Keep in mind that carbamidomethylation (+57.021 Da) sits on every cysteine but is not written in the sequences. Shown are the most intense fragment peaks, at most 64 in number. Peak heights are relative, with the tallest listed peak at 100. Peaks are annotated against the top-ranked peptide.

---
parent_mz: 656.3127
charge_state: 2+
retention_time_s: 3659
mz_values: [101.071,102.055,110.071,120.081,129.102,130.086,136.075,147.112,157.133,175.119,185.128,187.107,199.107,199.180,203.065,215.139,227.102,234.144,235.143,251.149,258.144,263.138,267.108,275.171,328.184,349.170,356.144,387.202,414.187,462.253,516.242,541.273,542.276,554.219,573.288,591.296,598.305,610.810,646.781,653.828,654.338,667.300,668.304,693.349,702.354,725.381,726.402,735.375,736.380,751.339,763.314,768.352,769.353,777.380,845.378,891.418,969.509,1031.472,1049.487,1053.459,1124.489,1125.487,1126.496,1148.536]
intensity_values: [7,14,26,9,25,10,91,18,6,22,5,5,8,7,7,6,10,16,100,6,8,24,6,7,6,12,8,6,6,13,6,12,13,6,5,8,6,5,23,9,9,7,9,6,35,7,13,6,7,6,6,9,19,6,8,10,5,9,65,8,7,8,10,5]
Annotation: {"y1": 147.112, "y2": 234.144, "y3": 349.170, "y4": 462.253, "y5": 591.296, "y6": 777.380, "y7": 891.418, "y9": 1049.487, "b2": 263.138, "y1-H2O": 129.102, "y1-NH3": 130.086, "y5-H2O": 573.288, "y9-H2O": 1031.472, "y9-H2O^2": 516.242, "a2": 235.143, "internal DS": 203.065, "internal VGT": 258.144, "imm. E": 102.055, "imm. Y": 136.075}
Ranking:
1. YVGTNWEIDSK (prob. 0.99)
PTMs: none
Molecular formula: C59H86N14O20
Theoretical neutral mass: 1310.6143 Da
Error: -2.6 ppm
Explained intensity: 52%
Bonds covered: 8 of 10
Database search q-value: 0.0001
From protein: L-rhamnose mutarotase (MARPO_0031s0143, A0A2R6X7V2)
Neutral mass: 1310.611 Da
Order not shown by the fragments: Y1-V2, G3-T4

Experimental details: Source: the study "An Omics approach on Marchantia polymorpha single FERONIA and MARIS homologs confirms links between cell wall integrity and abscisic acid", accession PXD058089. The sample was sourced from Marchantia polymorpha. The sample: run type: fraction series; material: thallus with rhizoids; pooled conditions: Tak-1, Tak-2, Mpfer-1, Mpmri-1; extract: strong cation exchange fractionation; fraction: SCX fraction 7. Digestion enzyme: trypsin. Tandem mass spectra were obtained on Q Exactive Plus by means of HCD fragmentation.